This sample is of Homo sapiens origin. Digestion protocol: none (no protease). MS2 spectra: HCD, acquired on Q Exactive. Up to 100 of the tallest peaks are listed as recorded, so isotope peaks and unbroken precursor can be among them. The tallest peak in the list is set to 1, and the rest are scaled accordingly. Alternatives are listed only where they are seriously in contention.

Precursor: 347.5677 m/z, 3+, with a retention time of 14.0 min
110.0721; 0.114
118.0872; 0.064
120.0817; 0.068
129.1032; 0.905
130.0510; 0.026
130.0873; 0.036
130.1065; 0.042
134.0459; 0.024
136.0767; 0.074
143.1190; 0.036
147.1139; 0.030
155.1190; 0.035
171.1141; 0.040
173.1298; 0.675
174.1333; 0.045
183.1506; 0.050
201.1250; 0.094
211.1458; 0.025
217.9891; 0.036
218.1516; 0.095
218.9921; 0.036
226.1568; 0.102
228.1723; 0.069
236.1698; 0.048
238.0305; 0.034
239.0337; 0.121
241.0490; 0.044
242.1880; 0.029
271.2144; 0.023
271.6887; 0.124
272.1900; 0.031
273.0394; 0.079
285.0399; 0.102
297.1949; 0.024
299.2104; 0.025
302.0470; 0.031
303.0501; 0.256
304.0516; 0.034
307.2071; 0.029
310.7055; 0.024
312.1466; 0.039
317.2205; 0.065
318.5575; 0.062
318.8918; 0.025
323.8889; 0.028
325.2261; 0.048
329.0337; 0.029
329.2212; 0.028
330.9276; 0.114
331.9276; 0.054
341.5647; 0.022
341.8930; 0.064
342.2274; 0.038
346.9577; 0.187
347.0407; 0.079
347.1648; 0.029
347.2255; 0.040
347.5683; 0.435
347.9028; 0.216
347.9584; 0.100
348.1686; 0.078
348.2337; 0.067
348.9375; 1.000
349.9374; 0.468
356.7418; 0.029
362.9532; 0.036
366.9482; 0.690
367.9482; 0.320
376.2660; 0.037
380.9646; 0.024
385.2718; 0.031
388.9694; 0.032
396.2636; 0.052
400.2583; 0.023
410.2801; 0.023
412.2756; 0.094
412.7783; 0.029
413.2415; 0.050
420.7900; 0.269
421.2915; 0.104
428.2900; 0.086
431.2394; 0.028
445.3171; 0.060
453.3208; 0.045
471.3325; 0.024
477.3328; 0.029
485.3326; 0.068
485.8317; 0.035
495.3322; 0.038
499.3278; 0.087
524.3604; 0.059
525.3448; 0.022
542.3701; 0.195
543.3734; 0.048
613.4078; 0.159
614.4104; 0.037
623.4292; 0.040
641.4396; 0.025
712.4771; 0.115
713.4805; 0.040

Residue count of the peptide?
Its length is 10 residues.

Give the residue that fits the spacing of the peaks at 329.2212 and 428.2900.
A gap of 99.0688 fits valine (V), residue mass 99.0684.

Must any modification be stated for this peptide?
None to report.

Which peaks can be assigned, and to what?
[(218.1516, "y2 +KA"), (317.2205, "y3 +V"), (445.3171, "y4 +K"), (542.3701, "y5 +P"), (271.6887, "y5^2+"), (613.4078, "y6 +A"), (307.2071, "y6^2+"), (712.4771, "y7 +V"), (356.7418, "y7^2+"), (420.7900, "y8^2+ +K"), (477.3328, "y9^2+ +L"), (318.5575, "y9^3+"), (201.1250, "b2 +SL"), (329.2212, "b3 +K"), (428.2900, "b4 +V"), (499.3278, "b5 +A"), (412.2756, "b8^2+ +PKV"), (299.2104, "y3-H2O"), (525.3448, "y5-NH3"), (410.2801, "b4-H2O"), (173.1298, "a2"), (471.3325, "a5"), (341.5647, "p-H2O^3+"), (341.8930, "p-NH3^3+"), (347.5683, "p^3+"), (297.1949, "internal-APK"), (325.2261, "internal-PKV"), (396.2636, "internal-KVAP"), (453.3208, "internal-PKVK"), (174.1333, "a2 isotope"), (272.1900, "y5^2+ isotope"), (318.8918, "y9^3+ isotope"), (342.2274, "p-NH3^3+ isotope"), (347.9028, "p^3+ isotope"), (348.2337, "p^3+ 2nd isotope"), (412.7783, "b8^2+ isotope"), (421.2915, "y8^2+ isotope"), (543.3734, "y5 isotope"), (614.4104, "y6 isotope"), (713.4805, "y7 isotope")]

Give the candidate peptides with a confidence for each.
SLKVAPKVKA (confidence 99%)